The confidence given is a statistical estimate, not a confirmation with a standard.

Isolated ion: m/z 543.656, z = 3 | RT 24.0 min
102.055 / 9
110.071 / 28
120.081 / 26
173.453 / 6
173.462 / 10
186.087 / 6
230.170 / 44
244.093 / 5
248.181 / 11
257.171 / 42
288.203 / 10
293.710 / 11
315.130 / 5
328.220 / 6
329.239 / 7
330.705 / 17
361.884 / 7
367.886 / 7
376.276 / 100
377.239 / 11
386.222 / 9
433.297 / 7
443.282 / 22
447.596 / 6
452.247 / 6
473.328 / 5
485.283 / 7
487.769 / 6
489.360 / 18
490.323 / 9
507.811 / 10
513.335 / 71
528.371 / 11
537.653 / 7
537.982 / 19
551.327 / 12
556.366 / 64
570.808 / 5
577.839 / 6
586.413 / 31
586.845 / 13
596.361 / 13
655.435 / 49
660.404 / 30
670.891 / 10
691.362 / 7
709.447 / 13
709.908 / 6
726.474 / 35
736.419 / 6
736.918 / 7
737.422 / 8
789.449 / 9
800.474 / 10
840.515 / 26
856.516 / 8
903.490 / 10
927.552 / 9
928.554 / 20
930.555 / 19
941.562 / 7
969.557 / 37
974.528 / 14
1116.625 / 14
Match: [TMT6plex]-VNLVANEFHK[TMT6plex] (99%)
Chemical formula: C69[13C]8H123N17[15N]2O19
Calculated monoisotopic mass: 1627.9452 Da
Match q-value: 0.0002
Source protein: Cilia- and flagella-associated protein 157 (CFAP157, Q5JU67)
Residues whose order the peaks leave open: none
Assigned peaks: imm. E at 102.055 | imm. H at 110.071 | imm. F at 120.081 | AN internal at 186.087 | whole tag at 230.170 | NE internal at 244.093 | y2++ at 257.171 | ANE internal at 315.130 | b1 at 329.239 | y3++ at 330.705 | y1 at 376.276 | y4-H2O++ at 386.222 | b2 at 443.282 | y5++ at 452.247 | y6++ at 487.769 | y2 at 513.335 | a3 at 528.371 | parent-H2O+++ at 537.653 | parent-NH3+++ at 537.982 | b3 at 556.366 | b4 at 655.435 | y3 at 660.404 | b5-NH3 at 709.447 | b5 at 726.474 | y4 at 789.449 | b6 at 840.515 | y5 at 903.490 | a7 at 941.562 | b7 at 969.557 | y6 at 974.528 | b8 at 1116.625

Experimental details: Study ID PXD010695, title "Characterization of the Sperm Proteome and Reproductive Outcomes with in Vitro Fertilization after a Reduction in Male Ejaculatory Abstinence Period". Biological source: Homo sapiens. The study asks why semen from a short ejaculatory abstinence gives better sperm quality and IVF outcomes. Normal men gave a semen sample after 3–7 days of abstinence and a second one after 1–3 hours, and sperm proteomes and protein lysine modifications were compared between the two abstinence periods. The enzyme used for digestion was trypsin. Note that the data were acquired on Orbitrap Fusion with HCD fragmentation.